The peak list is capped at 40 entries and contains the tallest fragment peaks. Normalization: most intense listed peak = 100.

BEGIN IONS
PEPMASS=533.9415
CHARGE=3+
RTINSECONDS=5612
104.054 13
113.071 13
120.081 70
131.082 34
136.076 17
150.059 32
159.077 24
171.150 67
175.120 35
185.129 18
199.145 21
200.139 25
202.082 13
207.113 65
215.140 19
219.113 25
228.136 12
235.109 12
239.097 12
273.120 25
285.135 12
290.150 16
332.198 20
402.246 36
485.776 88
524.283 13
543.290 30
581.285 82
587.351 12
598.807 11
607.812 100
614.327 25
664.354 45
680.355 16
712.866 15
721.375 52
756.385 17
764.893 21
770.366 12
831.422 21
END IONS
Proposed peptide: ASNIEDSRIPDVQR
Match confidence: confident
Modified residues: none
Molecular formula: C65H110N22O25
Monoisotopic mass: 1598.8012 Da
Precursor mass error: +0.9 ppm
Bond coverage: 9 of 13
Labelled peaks:
ion	m/z
y1+	175.12
y3+	402.25
y5+	614.33
y8++	485.78
y9++	543.29
y10++	607.81
y11++	664.35
y12++	721.38
y13++	764.89
b2+	159.08
b3+	273.12
y10-H2O++	598.81
y12-NH3++	712.87
y13-NH3++	756.39
a2+	131.08
NI-CO internal	200.14
SN internal	202.08
NI internal	228.14

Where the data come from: Organism: Marchantia polymorpha. The digesting enzyme was trypsin. How were the spectra acquired? On Q Exactive, using HCD.